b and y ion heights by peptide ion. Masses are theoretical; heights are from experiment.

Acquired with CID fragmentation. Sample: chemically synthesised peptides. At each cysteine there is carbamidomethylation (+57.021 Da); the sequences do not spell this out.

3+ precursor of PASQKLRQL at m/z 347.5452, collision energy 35
* 132.102 2 "y1"
* 169.097 7 "b2"
* 256.129 5 "b3"
* 260.160 1 "y2"
* 265.176 7 "y4^2+"
* 313.187 3 "b6^2+"
* 329.224 4 "y5^2+"
* 384.188 6 "b4"
* 391.238 4 "b7^2+"
* 393.253 1 "y6^2+"
* 416.262 20 "y3"
* 436.769 64 "y7^2+"
* 455.267 14 "b8^2+"
* 472.288 100 "y8^2+"
* 512.283 8 "b5"
* 529.346 21 "y4"
* 657.441 3 "y5"

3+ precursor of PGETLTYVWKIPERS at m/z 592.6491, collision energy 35
* 244.627 2 "y4^2+"
* 262.151 5 "y2"
* 284.124 15 "b3"
* 301.169 3 "y5^2+"
* 365.216 5 "y6^2+"
* 385.172 5 "b4"
* 391.194 2 "y3"
* 458.256 9 "y7^2+"
* 488.246 80 "y4"
* 498.256 8 "b5"
* 507.790 6 "y8^2+"
* 599.304 3 "b6"
* 601.330 38 "y5"
* 639.846 9 "y10^2+"
* 644.850 9 "b11^2+"
* 693.377 3 "b12^2+"
* 696.388 12 "y11^2+"
* 729.425 23 "y6"
* 746.912 54 "y12^2+"
* 757.898 3 "b13^2+"
* 762.367 9 "b7"
* 811.433 46 "y13^2+"
* 835.949 8 "b14^2+"
* 839.944 100 "y14^2+"
* 861.435 23 "b8"
* 915.505 17 "y7"
* 1014.573 3 "y8"
* 1047.515 6 "b9"
* 1175.609 3 "b10"
* 1177.636 2 "y9"

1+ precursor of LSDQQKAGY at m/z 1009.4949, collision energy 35
* 438.235 19 "y4"
* 444.209 7 "b4"
* 566.293 6 "y5"
* 572.267 30 "b5"
* 694.352 9 "y6"
* 700.362 25 "b6"
* 771.400 100 "b7"
* 809.379 12 "y7"
* 828.421 40 "b8"
* 896.411 3 "y8"